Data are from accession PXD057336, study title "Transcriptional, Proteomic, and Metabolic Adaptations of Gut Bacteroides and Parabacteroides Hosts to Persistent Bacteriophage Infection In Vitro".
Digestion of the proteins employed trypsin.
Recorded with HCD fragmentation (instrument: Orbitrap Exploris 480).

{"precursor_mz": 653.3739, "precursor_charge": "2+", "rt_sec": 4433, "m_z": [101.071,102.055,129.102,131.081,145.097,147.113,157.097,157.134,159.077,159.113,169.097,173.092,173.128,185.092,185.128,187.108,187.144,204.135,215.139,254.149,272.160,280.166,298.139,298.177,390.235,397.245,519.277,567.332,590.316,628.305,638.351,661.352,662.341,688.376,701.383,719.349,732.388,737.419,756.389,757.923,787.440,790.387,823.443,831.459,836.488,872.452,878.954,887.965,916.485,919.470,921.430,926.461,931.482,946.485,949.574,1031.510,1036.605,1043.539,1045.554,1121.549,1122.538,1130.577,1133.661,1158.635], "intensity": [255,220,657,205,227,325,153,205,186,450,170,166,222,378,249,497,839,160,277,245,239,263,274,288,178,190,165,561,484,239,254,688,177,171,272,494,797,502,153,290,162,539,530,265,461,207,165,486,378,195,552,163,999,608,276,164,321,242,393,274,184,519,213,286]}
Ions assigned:
147.113	y1 +K
638.351	y5
737.419	y6 +V
836.488	y7 +V
949.574	y8 +L
1036.605	y9 +S
1133.661	y10 +P
567.332	y10++
173.092	b2 +AT
831.459	b8
129.102	y1-H2O
145.097	a2
Best hit: ATPSLVVYNLTK, probability 0.99
Modified residues: none
Monoisotopic mass: 1304.7340 Da
Explained intensity: 20%
Cleavages seen: 8 of 11
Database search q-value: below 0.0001
Precursor neutral mass: 1304.733 Da
Probably mixed in: VSEMIDKLVDVAAAEKDK/3 at m/z 654.35, with b2 187.108, y3 390.235, y4 519.277, y5 590.316, y6 661.352, y7 732.388, b8 916.485, y9 946.485, y10 1045.554, b10 1130.577, y11 1158.635